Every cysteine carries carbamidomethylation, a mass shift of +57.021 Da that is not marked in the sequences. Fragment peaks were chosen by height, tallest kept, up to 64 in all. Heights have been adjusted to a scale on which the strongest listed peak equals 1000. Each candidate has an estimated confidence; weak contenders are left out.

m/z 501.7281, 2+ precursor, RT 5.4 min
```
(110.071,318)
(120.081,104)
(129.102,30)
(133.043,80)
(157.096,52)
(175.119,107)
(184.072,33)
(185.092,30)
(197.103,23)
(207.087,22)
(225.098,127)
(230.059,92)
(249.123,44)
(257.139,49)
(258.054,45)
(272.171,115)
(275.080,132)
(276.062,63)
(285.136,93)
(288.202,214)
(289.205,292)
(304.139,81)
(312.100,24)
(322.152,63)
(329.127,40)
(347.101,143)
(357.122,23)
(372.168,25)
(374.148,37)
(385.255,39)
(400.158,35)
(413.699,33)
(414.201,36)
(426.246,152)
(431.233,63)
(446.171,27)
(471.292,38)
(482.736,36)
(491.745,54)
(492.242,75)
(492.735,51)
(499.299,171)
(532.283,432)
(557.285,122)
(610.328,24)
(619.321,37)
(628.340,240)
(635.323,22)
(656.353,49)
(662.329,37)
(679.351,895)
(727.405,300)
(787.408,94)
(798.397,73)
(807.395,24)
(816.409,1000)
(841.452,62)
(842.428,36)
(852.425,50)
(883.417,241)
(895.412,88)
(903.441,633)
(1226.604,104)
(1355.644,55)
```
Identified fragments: y_1 +R 175.119, y_4 +PPG 426.246, y_5 +M 557.285, y_6 +V 656.353, y_8 +DA 842.428, b_2 +CD 276.062, b_3 +A 347.101, b_4 +V 446.171, b_2-18 258.054, a_1 133.043
What it could be:
1) CDAVMPPGR, 0.90
Modifications: only the fixed ones
Molecular formula: C40H67N13O13S2
Monoisotopic mass: 1001.4423 Da
Cleavages seen: 6 of 8
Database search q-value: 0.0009
Neutral mass: 1001.442 Da
Order not fixed by the main ion series: P6-G8

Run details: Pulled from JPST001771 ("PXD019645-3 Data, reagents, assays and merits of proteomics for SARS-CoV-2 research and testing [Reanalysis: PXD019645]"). Sample conditions: material: cells. Proteins were cut into peptides with trypsin. Instrument used: Orbitrap Fusion Lumos.